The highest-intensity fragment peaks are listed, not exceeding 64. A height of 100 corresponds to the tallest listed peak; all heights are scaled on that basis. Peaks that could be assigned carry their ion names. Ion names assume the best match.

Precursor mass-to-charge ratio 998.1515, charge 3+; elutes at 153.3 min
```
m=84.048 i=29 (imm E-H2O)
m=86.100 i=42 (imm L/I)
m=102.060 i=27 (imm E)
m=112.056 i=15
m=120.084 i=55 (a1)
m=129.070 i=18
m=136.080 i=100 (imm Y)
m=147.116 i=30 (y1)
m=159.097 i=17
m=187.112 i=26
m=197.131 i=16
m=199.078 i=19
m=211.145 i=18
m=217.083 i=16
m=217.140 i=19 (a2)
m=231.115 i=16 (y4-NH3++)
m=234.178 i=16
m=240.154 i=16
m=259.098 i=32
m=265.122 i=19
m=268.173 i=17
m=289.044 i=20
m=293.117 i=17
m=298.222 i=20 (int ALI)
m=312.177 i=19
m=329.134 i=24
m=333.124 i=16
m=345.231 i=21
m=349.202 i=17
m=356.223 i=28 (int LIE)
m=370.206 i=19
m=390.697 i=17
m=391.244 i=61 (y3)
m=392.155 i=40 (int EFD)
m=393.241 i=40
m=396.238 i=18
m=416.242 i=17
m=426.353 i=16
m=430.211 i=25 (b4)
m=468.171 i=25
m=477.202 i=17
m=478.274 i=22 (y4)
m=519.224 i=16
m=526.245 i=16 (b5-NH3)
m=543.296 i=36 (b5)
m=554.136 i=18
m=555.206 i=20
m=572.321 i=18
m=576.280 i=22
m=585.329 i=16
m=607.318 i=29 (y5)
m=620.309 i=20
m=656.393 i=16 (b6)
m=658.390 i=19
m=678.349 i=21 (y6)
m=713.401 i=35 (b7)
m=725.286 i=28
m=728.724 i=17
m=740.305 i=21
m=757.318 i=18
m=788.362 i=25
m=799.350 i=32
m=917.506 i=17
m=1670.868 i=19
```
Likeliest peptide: FPQGLLGFEEFDEYALIEESAESPFK
How sure: 90%
Monoisotopic mass: 2991.4066 Da; Precursor error: +8.7 ppm; Share of listed intensity explained: 43%; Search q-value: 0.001; Observed mass: 2991.433 Da; Order not shown by the fragments: F1-G4, F8-S20, P24-F25

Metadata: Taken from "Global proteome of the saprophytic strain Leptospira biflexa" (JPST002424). Digestion enzyme: trypsin. Instrument = Q Exactive.